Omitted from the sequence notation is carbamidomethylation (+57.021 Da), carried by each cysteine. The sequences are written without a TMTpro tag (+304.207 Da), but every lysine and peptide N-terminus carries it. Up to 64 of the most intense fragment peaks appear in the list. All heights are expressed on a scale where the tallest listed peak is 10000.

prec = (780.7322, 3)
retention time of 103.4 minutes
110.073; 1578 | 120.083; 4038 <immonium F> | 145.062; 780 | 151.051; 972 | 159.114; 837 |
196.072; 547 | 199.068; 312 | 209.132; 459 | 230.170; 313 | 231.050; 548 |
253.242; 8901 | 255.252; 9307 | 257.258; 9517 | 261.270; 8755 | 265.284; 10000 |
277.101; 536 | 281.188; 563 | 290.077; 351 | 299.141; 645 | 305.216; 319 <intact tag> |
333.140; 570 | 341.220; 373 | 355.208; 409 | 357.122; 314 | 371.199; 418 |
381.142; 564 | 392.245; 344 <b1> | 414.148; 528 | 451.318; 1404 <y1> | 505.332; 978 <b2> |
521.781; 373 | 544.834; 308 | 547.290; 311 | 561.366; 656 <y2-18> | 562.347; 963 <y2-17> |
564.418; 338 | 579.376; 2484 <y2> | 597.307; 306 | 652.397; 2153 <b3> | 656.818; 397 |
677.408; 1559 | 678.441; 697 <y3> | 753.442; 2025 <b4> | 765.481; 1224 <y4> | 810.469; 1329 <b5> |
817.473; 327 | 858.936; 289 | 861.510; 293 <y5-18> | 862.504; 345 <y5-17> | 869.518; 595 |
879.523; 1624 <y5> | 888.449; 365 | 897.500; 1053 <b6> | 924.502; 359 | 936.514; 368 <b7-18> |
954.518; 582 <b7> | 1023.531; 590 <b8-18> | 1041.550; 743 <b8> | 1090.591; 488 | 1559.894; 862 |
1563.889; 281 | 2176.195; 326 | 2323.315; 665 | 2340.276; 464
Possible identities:
- SLFTGSGSCEMNSVQK, probability 99%
Elemental formula: C86[13C]14H164N22[15N]4O33S2 | Calculated monoisotopic mass: 2339.1747 Da | Precursor mass error: +0.0 ppm | Share of listed intensity explained: 27% | Precursor neutral mass: 2339.175 Da

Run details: Biological source: Cricetulus griseus. Sample details: run type: fraction series; strain: CHO-K1 GS; material: cells; extract: tryptic peptides, high pH reversed-phase fraction; fraction: fraction 3. Protease for the digest: trypsin. Instrument used: timsTOF Pro.